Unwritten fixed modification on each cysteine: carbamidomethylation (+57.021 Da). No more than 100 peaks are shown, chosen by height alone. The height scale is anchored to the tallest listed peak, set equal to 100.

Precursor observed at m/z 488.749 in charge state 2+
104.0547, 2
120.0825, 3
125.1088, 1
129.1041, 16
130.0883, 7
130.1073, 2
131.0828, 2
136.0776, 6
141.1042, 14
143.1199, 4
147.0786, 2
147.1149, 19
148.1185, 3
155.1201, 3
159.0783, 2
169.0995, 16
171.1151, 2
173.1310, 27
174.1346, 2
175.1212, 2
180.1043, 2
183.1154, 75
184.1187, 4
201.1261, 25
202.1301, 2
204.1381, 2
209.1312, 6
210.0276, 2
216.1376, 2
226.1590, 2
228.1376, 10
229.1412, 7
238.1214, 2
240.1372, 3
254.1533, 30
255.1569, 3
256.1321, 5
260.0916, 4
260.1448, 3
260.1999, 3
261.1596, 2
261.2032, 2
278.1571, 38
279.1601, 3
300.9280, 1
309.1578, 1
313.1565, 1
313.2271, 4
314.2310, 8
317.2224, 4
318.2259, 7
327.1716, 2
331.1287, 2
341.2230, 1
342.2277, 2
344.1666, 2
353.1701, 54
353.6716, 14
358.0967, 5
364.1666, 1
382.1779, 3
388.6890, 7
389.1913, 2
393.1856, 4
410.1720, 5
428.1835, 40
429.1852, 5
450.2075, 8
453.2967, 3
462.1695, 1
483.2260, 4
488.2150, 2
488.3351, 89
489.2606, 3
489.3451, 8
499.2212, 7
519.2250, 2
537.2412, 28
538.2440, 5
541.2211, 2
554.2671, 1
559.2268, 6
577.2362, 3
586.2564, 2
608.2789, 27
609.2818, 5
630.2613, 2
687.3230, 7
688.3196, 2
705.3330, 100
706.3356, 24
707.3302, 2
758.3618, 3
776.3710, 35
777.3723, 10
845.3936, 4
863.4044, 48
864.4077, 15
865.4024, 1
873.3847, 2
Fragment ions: y1 +K 147.1149, y2 +M 278.1571, y3 +D 393.1856, y4 +G 450.2075, y5 +S 537.2412, y6 +A 608.2789, y7 +P 705.3330, y7++ 353.1701, y8 +A 776.3710, y8++ 388.6890, y9 +S 863.4044, b2 +IS 201.1261, y1-H2O 129.1041, y1-NH3 130.0883, y2-H2O 260.1448, y5-H2O 519.2250, y7-H2O 687.3230, y7-H2O++ 344.1666, y8-H2O 758.3618, y9-H2O 845.3936, b2-H2O 183.1154, b3-H2O 254.1533, a2 173.1310, SA-CO internal 131.0828, AP-CO internal 141.1042, SA internal 159.0783, AP internal 169.0995, SAP-H2O internal 238.1214, APA internal 240.1372, SAP internal 256.1321, SGD internal 260.0916, PASG internal 313.1565, SAPA internal 327.1716, ASGD internal 331.1287, PASGD internal 428.1835, PASGDM internal 559.2268, M immonium 104.0547, y1-H2O isotope 130.1073, y1 isotope 148.1185, a2 isotope 174.1346, b2-H2O isotope 184.1187, b2 isotope 202.1301, b3-H2O isotope 255.1569, y2 isotope 279.1601, y7++ isotope 353.6716, y8++ isotope 389.1913, PASGD internal isotope 429.1852, y5 isotope 538.2440, y6 isotope 609.2818, y7 isotope 706.3356, y8 isotope 777.3723, y9 isotope 864.4077
Possible peptides:
  ISAPASGDMK | 99%
PTMs: none | Chemical formula: C40H69N11O15S | Calculated mass: 975.4695 Da | Matched intensity: 76% | Backbone bonds with an ion: 9 of 9 | Measured neutral mass: 975.483 Da | Termini: one end was not made by the enzyme | Stretches of unproven order: none

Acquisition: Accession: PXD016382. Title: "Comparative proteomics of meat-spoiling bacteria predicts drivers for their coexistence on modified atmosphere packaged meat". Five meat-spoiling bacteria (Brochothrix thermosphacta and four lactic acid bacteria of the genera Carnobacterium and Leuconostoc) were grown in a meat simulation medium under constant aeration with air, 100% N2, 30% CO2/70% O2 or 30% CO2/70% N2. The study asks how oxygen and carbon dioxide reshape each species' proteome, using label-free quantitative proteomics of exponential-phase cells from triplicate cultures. Sample details: material: bacterial cells; medium: meat simulation medium; time: exponential growth phase. Protein digestion was performed with trypsin. MS instrument: Q Exactive HF-X | fragmentation: HCD.